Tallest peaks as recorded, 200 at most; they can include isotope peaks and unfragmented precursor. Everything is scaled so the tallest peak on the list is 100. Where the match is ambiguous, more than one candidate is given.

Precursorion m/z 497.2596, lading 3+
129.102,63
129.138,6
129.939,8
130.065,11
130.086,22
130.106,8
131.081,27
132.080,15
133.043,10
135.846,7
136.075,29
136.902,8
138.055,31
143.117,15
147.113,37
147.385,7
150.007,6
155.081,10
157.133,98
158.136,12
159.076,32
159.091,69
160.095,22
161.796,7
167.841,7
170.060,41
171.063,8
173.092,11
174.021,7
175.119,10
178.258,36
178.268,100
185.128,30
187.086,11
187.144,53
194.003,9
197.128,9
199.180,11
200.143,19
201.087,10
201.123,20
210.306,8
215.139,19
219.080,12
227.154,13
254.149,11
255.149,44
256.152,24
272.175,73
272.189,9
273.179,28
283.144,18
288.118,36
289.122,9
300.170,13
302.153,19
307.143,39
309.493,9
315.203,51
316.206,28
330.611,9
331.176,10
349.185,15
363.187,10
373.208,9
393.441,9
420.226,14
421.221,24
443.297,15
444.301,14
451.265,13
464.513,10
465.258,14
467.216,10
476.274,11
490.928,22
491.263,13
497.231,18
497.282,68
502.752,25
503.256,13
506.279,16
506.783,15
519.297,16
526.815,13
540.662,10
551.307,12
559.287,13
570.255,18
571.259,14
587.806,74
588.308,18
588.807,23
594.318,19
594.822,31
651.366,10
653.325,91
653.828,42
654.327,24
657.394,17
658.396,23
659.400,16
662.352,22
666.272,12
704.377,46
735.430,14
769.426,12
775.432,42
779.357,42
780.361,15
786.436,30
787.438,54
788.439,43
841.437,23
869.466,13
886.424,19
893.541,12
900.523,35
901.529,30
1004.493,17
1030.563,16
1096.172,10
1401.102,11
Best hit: ALMGLYHGQVLC[+57.0215]K
Reliability: very high, 99%
Lower-ranked matches: -
Modified residues: carbamidomethylation on C12; Molecular formula: C66H108N18O17S2; Calculated mass: 1488.7581 Da; Precursor error: -0.8 ppm; Bonds covered: 9 of 12; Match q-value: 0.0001; Protein match: Trifunctional enzyme subunit alpha, mitochondrial (HADHA, A0A096NSI3); Protein positions: 338-350; Measured neutral mass: 1488.757 Da; Residues whose order the peaks leave open: A1-L2, G4-L5, G8-Q9
Identified fragments: 129.102: y1-H2O, 130.086: y1-NH3, 133.043: Imm-C(cam), 136.075: Imm-Y, 147.113: y1, 157.133: a2, 158.136: a2 M+1, 185.128: b2, 302.153: int(LMG), 307.143: y2, 420.226: y3, 421.221: y7++, 502.752: y8++, 503.256: y8++ M+1, 519.297: y4, 587.806: y10++, 588.308: y10++ M+1, 588.807: y10++ M+2, 653.325: y11++, 653.828: y11++ M+1, 654.327: y11++ M+2, 704.377: y6, 841.437: y7, 1004.493: y8
Probable co-eluting peptide: WLSAEIEDVKPAK (3+, m/z 495.94): 300.170: b2, 315.203: y3, 443.297: y4, 657.394: y6, 786.436: y7

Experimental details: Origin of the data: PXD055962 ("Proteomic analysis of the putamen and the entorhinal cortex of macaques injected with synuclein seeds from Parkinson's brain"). Proteins were digested with trypsin. Note that the data were acquired on Orbitrap Fusion Lumos with HCD fragmentation.